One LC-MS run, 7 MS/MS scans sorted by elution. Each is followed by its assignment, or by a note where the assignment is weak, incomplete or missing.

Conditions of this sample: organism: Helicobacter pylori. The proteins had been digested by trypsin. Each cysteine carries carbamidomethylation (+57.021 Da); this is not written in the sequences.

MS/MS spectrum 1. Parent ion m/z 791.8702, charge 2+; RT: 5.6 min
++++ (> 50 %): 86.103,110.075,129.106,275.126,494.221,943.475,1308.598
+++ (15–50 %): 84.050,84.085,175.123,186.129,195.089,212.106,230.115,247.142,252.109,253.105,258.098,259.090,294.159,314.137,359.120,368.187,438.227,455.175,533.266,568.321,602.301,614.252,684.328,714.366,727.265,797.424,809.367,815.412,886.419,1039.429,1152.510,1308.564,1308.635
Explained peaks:
175.123 → y(1) +R
494.221 → y(4) +MGM
809.367 → y(7) +SLD
1308.635 → y(12)
275.126 → b(2) +HH
314.137 → b(3)-H2O
110.075 → a(1)
294.159 → internal HGV
Putative peptide: HHGVIETSLDMGMR
Certainty: very likely, 90%
Mods: none
Precursor mass error: -8.4 ppm
Taxon: Helicobacter pylori

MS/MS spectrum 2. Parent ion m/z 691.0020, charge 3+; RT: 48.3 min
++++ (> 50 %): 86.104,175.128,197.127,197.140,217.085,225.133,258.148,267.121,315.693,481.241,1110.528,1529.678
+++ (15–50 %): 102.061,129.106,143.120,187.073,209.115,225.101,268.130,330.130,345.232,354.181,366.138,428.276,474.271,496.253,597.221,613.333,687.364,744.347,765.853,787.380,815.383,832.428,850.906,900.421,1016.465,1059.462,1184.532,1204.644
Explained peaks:
345.232 → y(3) +GIR
474.271 → y(4) +E
315.693 → y(5)++ +R
832.428 → y(7) +SD
481.241 → y(8)++ +E
225.133 → b(2) +(pyro)-QI
354.181 → b(3) +E
1110.528 → b(10)
613.333 → y(5)-NH3
815.383 → y(7)-NH3
1059.462 → y(9)-NH3
1529.678 → y(13)-H2O
765.853 → y(13)-NH3++
850.906 → y(15)-NH3++
197.127 → a(2)
258.148 → internal GIS
Putative peptide: (pyro)-QIEGISEVRDESDREGIR
Certainty: very likely, 90%
Mods: cyclisation to pyroglutamate on the N-terminus
Precursor mass error: -6.6 ppm
Taxon: Helicobacter pylori

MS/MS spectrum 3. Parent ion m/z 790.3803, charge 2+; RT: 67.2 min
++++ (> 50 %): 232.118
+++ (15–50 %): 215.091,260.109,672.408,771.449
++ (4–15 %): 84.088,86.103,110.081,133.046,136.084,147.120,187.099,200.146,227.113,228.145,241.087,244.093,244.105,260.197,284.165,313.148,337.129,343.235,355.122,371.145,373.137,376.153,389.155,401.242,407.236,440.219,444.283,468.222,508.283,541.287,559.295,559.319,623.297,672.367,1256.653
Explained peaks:
260.197 → y(2) +LK
407.236 → y(3) +M(ox)
508.283 → y(4) +T
623.297 → y(5) +D
260.109 → b(2) +CV
389.155 → b(3) +E
343.235 → y(3)-CH4SO
444.283 → y(4)-CH4SO
559.319 → y(5)-CH4SO
371.145 → b(3)-H2O
133.046 → a(1)
232.118 → a(2)
355.122 → internal EEN-H2O
373.137 → internal EEN
Putative peptide: CVEENIVLDTM(ox)LK
Certainty: near certain, 99%
Mods: oxidation on M11
Precursor mass error: -10.9 ppm

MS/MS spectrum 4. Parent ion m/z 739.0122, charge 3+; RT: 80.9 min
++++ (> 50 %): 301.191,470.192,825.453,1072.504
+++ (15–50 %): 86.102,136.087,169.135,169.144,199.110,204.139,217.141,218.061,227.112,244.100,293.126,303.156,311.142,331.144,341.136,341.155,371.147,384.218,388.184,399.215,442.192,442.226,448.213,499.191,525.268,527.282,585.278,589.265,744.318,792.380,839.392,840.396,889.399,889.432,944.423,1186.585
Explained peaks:
204.139 → y(2) +GK
301.191 → y(3) +P
448.213 → y(4) +M(ox)
792.380 → y(8)
889.432 → y(9) +P
218.061 → b(2) +CG
331.144 → b(3) +L
744.318 → b(7)
384.218 → y(4)-CH4SO
388.184 → y(8)-NH3++
499.191 → b(5)-H2O
839.392 → b(8)-H2O
840.396 → b(8)-NH3
303.156 → a(3)
442.226 → internal PGSSI
470.192 → internal PENE
589.265 → internal PGSSIM(ox)
Putative peptide: CGLGELNIPENEPGSSIM(ox)PGK
Certainty: very likely, 90%
Mods: oxidation on M18
Precursor mass error: -6.7 ppm
Taxon: Helicobacter pylori

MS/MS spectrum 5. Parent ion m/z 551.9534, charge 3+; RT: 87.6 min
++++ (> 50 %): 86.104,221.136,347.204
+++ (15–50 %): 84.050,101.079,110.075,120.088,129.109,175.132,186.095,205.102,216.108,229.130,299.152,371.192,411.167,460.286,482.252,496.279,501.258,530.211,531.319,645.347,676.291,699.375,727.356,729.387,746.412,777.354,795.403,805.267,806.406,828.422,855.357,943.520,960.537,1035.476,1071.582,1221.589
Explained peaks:
347.204 → y(3) +TAR
460.286 → y(4) +L
531.319 → y(5) +A
746.412 → y(7) +TN
960.537 → y(9) +TL
229.130 → y(2)-NH3
729.387 → y(7)-NH3
943.520 → y(9)-NH3
1071.582 → y(10)-H2O
676.291 → b(6)-H2O
Putative peptide: TFSTQETLTNALTAR
Certainty: very likely, 90%
Mods: none
Precursor mass error: +0.8 ppm
Taxon: Helicobacter pylori

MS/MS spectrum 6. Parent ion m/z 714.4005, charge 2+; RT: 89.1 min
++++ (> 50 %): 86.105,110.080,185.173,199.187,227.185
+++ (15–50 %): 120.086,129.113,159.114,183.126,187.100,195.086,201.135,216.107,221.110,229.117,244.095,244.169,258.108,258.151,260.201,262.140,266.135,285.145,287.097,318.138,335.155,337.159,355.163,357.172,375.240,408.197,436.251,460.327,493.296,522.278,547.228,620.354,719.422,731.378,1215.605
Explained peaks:
262.140 → y(2) +DK
731.378 → y(7)
199.187 → a(2)
Putative peptide: IILLDEPTSALDK
Certainty: toss-up, 60%

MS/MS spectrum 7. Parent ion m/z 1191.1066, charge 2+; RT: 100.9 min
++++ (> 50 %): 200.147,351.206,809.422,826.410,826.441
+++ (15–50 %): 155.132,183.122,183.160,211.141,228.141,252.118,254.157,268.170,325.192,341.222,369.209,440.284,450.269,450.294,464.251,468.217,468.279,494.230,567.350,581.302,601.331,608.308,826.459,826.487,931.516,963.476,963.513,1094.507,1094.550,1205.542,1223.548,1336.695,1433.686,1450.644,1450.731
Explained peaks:
601.331 → y(6)
826.459 → y(9) +PGA
963.513 → y(10) +H
1094.550 → y(11) +M
1223.548 → y(12) +E
1336.695 → y(13) +I
1450.731 → y(14) +N
228.141 → b(2) +NI
325.192 → b(3) +P
931.516 → b(9)
809.422 → y(9)-NH3
1205.542 → y(12)-H2O
1433.686 → y(14)-NH3
963.476 → y(19)-H2O++
200.147 → a(2)
268.170 → internal PIG
369.209 → internal PIGT
468.217 → internal PGAGGQ
468.279 → internal PIGTV
494.230 → internal HNIE
567.350 → internal PIGTVV
Putative peptide: NIPIGTVVHNIEMHPGAGGQLAR
Certainty: very likely, 90%
Mods: none
Precursor mass error: -18.8 ppm
Taxon: Helicobacter pylori